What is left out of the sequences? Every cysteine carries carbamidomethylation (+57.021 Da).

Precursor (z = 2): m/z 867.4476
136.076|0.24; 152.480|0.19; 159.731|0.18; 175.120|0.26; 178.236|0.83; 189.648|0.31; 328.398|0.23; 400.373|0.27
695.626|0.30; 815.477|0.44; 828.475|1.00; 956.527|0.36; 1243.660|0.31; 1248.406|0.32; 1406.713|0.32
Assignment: VDLYDATQPWIERK, 90%
Modifications: none; Elemental formula: C79H120N20O24; Calculated monoisotopic mass: 1732.8784 Da; Share of listed intensity explained: 40%; Bond coverage: 4 of 13; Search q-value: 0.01; Order taken from the database: V1-L3, D5-T7, P9-K14
Peak labels: y6+ = 828.475 | y7+ = 956.527 | y10+ = 1243.660 | y11+ = 1406.713 | imm Y = 136.076

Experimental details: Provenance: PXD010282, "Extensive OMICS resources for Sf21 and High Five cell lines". The study's record names Spodoptera frugiperda and Trichoplusia ni. The sample: strain: High Five; material: cells; extract: tryptic peptides, high pH reversed-phase prefractionated; method: MaxQuant Andromeda peak list, HCD FTMS. Cleavage enzyme: trypsin. Peaks come from MaxQuant's processed lists, in which most multiply charged fragments are given as 1+.